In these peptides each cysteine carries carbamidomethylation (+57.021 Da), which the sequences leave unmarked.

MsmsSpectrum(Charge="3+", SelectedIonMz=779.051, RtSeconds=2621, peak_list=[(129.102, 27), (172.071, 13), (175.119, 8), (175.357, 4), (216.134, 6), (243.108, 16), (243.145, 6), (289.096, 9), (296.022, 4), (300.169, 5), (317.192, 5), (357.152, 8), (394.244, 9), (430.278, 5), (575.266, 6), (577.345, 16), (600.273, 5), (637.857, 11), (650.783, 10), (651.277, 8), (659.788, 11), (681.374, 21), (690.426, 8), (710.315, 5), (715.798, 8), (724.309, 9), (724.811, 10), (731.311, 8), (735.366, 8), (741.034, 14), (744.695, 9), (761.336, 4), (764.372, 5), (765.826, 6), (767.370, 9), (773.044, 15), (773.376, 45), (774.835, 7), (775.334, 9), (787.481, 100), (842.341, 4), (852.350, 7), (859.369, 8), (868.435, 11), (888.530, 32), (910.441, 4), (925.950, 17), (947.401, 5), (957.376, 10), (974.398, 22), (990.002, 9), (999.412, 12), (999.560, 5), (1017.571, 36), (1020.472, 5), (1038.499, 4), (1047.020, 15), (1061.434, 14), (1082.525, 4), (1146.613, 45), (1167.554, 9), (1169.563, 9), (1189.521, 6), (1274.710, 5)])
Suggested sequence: NGANKDMQDSKEETPLFLAAR - almost certain, 99%
Molecular formula: C98H159N29O35S | Calculated mass: 2334.1274 Da | Explained intensity: 82% | Backbone bonds with an ion: 19 of 20
Peak labels: 175.119 is y1+ | 317.192 is y3+ | 430.278 is y4+ | 577.345 is y5+ | 690.426 is y6+ | 787.481 is y7+ | 394.244 is y7++ | 888.530 is y8+ | 1017.571 is y9+ | 1146.613 is y10+ | 1274.710 is y11+ | 637.857 is y11++ | 681.374 is y12++ | 868.435 is y15++ | 925.950 is y16++ | 990.002 is y17++ | 1047.020 is y18++ | 741.034 is y20+++ | 172.071 is b2+ | 243.108 is b3+ | 357.152 is b4+ | 600.273 is b6+ | 731.311 is b7+ | 859.369 is b8+ | 974.398 is b9+ | 1061.434 is b10+ | 1189.521 is b11+ | 659.788 is b12++ | 724.309 is b13++ | 774.835 is b14++ | 300.169 is y3-NH3+ | 999.560 is y9-H2O+ | 1038.499 is y18-NH3++ | 842.341 is b8-NH3+ | 957.376 is b9-NH3+ | 650.783 is b12-H2O++ | 651.277 is b12-NH3++ | 715.798 is b13-NH3++ | 765.826 is b14-H2O++ | 773.044 is p-H2O+++ | 773.376 is p-NH3+++ | 216.134 is int. SK | 243.145 is int. NK | 724.811 is b13++ isotope | 775.334 is b14++ isotope

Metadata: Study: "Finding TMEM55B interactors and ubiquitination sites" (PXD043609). The sample under study is from Homo sapiens. Sample conditions: strain: U2OS; material: cells; genotype: overexpression of TMEM55B-GFP; extract: GFP immunoprecipitation, gel bands. Digestion of the proteins employed trypsin. Acquired on Orbitrap Fusion Lumos with HCD.